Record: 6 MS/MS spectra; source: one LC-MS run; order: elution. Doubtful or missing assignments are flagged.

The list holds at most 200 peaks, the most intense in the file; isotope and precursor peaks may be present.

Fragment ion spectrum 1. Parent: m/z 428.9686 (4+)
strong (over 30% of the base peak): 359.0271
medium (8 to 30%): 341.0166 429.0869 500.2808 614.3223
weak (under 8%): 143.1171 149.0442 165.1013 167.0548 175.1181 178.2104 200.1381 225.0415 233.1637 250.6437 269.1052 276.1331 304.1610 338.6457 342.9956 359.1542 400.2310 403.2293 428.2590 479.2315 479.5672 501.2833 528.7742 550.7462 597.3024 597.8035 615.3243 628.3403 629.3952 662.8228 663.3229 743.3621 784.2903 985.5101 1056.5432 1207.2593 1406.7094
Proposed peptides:
1. LFQMHANKENPVER | very strong
Precursor mass error: -0.7 ppm
Taxon: Mycolicibacterium smegmatis
Identified fragments: y_1 175.1181, y_2 304.1610, y_3 403.2293, y_4 500.2808, y_4++ 250.6437, y_5 614.3223, y_6 743.3621, y_8 985.5101, y_9 1056.5432, y_9++ 528.7742, y_10++ 597.3024, y_11++ 662.8228, a_2 233.1637, y_4 iso1 501.2833, y_10++ iso1 597.8035, y_5 iso1 615.3243, y_11++ iso1 663.3229

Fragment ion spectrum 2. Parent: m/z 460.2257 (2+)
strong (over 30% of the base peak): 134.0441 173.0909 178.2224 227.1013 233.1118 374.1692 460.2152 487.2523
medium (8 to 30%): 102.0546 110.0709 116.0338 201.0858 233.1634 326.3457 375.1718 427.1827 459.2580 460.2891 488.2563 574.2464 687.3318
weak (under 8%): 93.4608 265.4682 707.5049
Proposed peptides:
1. AEPEFIVD | very strong
Precursor mass error: +3.7 ppm
Taxon: Mycolicibacterium smegmatis
Identified fragments: y_1 134.0441, y_2 233.1118, b_2 201.0858, b_4 427.1827, b_5 574.2464, b_6 687.3318, y_1-H2O 116.0338, a_2 173.0909, int EP 227.1013, int PEF 374.1692, int PEFI 487.2523, E immonium 102.0546, int PEF iso1 375.1718, int PEFI iso1 488.2563

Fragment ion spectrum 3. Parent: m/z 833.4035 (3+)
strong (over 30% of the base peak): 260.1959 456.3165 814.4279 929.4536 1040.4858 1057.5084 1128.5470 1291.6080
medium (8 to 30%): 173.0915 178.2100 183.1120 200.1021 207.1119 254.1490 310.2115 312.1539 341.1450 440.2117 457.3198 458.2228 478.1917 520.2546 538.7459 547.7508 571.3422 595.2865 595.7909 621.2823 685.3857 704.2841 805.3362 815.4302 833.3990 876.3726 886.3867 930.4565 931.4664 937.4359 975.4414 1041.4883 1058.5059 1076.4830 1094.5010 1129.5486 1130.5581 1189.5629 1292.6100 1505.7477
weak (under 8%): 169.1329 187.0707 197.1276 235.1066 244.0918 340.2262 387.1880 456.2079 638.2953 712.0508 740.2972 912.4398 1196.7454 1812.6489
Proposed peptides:
1. ATVDAYDGTVTLYAQDENDPVLK | very strong
Precursor mass error: +1.1 ppm
Taxon: Mycolicibacterium smegmatis
Identified fragments: y_2 260.1959, y_4 456.3165, y_5 571.3422, y_6 685.3857, y_7 814.4279, y_8 929.4536, y_9 1057.5084, y_10 1128.5470, y_11 1291.6080, y_13 1505.7477, b_2 173.0915, b_4 387.1880, b_5 458.2228, b_6 621.2823, b_11 1094.5010, y_9-NH3 1040.4858, y_9-H2O++ 520.2546, b_3-H2O 254.1490, b_5-H2O 440.2117, b_9-H2O 876.3726, b_10-H2O 975.4414, b_11-H2O 1076.4830, b_12-H2O 1189.5629, precursor+++ 833.3990, int PV-CO 169.1329, int DA 187.0707, int PV 197.1276, int AQ 200.1021, int AY-CO 207.1119, int AY 235.1066, int QD 244.0918, int PVL 310.2115, int DPV 312.1539, int YAQD 478.1917, y_4 iso1 457.3198, y_7 iso1 815.4302, y_8 iso1 930.4565, y_8 iso2 931.4664, y_9-NH3 iso1 1041.4883, y_9 iso1 1058.5059, y_10 iso1 1129.5486, y_10 iso2 1130.5581, y_11 iso1 1292.6100

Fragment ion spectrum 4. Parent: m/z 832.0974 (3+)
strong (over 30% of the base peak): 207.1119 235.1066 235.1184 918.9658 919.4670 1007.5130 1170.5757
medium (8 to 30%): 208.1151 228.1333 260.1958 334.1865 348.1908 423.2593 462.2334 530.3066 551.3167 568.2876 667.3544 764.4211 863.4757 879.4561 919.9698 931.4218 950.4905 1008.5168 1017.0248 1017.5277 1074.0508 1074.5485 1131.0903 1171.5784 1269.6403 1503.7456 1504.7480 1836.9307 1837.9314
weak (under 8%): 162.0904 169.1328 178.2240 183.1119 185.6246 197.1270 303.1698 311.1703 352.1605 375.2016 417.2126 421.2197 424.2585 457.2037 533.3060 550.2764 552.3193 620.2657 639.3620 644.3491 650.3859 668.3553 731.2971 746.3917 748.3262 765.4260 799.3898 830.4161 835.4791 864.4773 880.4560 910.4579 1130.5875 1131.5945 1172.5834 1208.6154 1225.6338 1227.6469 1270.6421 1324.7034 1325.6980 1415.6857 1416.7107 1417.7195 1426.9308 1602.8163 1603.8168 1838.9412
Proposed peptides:
1. SFLNPVPHVSFVYGADNVQYLK | very strong
Precursor mass error: +0.5 ppm
Taxon: Mycolicibacterium smegmatis
Identified fragments: y_2 260.1958, y_3 423.2593, y_4 551.3167, y_5 650.3859, y_6 764.4211, y_7 879.4561, y_8 950.4905, y_9 1007.5130, y_10 1170.5757, y_11 1269.6403, y_12 1416.7107, y_13 1503.7456, y_14 1602.8163, y_16 1836.9307, y_16++ 918.9658, y_18++ 1017.0248, y_19++ 1074.0508, y_20++ 1130.5875, b_2 235.1066, b_3 348.1908, b_4 462.2334, b_11 1225.6338, b_12 1324.7034, y_4-H2O 533.3060, y_16-NH3++ 910.4579, b_11-NH3 1208.6154, a_2 207.1119, int PV-CO 169.1328, int PV 197.1270, int LN 228.1333, int PH 235.1184, int NPV 311.1703, int VPH 334.1865, int FLN 375.2016, int PHVS 421.2197, int DNVQ 457.2037, int PVPHV 530.3066, int PHVSF 568.2876, int PHVSFV 667.3544, a_2 iso1 208.1151, y_3 iso1 424.2585, y_4 iso1 552.3193, int PHVSFV iso1 668.3553, y_6 iso1 765.4260, y_7 iso1 880.4560, y_16++ iso1 919.4670, y_16++ iso2 919.9698, y_9 iso1 1008.5168, y_18++ iso1 1017.5277, y_19++ iso1 1074.5485, y_20++ iso1 1131.0903, y_20++ iso2 1131.5945, y_10 iso1 1171.5784, y_10 iso2 1172.5834, y_11 iso1 1270.6421, b_12 iso1 1325.6980, y_12 iso1 1417.7195, y_13 iso1 1504.7480, y_14 iso1 1603.8168, y_16 iso1 1837.9314, y_16 iso2 1838.9412

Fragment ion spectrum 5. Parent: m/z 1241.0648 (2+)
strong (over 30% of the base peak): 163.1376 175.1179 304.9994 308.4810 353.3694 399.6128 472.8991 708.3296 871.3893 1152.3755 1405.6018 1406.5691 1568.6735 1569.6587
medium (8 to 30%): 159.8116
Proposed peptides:
1. TSAQSPDLLYNGTDFYEFGAER | weak
Identified fragments: y_1 175.1179, y_6 708.3296, y_7 871.3893, y_12 1405.6018, y_13 1568.6735

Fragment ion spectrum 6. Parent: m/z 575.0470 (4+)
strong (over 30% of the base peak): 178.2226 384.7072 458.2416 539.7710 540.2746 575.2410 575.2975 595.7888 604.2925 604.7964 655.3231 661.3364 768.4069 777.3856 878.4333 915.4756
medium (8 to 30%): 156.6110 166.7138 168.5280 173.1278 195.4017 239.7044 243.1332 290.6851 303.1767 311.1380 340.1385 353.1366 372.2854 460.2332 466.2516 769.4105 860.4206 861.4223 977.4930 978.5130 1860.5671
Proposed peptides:
1. SSFREGLTVLEYFINTHGAR | strong
Precursor mass error: -0.5 ppm
Taxon: Mycolicibacterium smegmatis
Identified fragments: y_3 303.1767, y_6 655.3231, y_7 768.4069, y_7++ 384.7072, y_8 915.4756, y_8++ 458.2416, y_9++ 539.7710, y_10++ 604.2925, b_7 777.3856, b_8 878.4333, b_9 977.4930, b_8-H2O 860.4206, int LE 243.1332, int YF 311.1380, y_9++ iso1 540.2746, y_10++ iso1 604.7964, y_7 iso1 769.4105, b_8-H2O iso1 861.4223

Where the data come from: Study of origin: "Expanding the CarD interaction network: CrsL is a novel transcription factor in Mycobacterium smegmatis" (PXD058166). The biological material was derived from Mycolicibacterium smegmatis. The sample: material: cells; genotype: ApeB-FLAG; treatment: anhydrotetracycline induction; dose: 10 ng/mL anhydrotetracycline; time: stationary phase (24 h); medium: Middlebrook 7H9 with 0.2% glycerol and 0.05% Tween 80; extract: anti-FLAG immunoprecipitation eluate. Enzymatic digestion was performed using trypsin. The instrument in this experiment was Orbitrap Fusion Lumos; ions were fragmented by HCD.